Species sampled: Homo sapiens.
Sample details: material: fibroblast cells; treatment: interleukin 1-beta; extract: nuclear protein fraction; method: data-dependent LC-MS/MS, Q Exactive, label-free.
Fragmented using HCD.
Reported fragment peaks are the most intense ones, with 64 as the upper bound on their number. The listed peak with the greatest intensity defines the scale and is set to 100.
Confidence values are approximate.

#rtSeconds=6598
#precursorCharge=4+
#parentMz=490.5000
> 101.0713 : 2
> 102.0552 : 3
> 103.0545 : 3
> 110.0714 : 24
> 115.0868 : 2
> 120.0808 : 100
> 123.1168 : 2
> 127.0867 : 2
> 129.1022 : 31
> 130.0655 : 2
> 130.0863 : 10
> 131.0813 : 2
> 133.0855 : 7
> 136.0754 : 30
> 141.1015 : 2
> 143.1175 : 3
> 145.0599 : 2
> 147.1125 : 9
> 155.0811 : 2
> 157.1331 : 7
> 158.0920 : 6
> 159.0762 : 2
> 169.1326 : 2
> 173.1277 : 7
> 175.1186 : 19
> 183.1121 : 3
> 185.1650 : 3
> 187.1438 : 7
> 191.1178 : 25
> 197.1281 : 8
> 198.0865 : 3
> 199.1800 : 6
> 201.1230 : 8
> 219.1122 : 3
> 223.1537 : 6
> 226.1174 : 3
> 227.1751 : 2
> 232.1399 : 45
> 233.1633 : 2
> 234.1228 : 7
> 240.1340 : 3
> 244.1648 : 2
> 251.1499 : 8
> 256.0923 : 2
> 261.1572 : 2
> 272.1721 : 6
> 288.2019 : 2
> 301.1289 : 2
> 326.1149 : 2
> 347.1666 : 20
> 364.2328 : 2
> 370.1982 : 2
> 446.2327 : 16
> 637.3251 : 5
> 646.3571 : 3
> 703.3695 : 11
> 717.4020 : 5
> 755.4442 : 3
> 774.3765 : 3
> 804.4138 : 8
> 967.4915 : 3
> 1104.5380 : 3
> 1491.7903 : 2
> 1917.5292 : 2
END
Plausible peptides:
* AFGDTLHIHYTGSLVDGR (0.99)
Modified residues: none
Precursor mass error: +3.2 ppm
Protein: Peptidyl-prolyl cis-trans isomerase FKBP11 (FKBP11, Q9NYL4)
Position in protein: 55-72
Protein's organism: Homo sapiens
Measured neutral mass: 1957.971 Da
Peaks accounted for: 175.1186 = y1, 232.1399 = y2, 347.1666 = y3, 446.2327 = y4, 646.3571 = y6, 703.3695 = y7, 804.4138 = y8, 967.4915 = y9, 1104.5380 = y10, 219.1122 = b2, 158.0920 = y1-NH3, 191.1178 = a2, 131.0813 = internal TG-CO, 145.0599 = internal GS, 159.0762 = internal TG, 173.1277 = internal SL-CO, 183.1121 = internal SL-H2O, 201.1230 = internal SL, 223.1537 = internal LH-CO, 251.1499 = internal LH, 301.1289 = internal HY, 364.2328 = internal LHI, 110.0714 = imm H, 120.0808 = imm F, 136.0754 = imm Y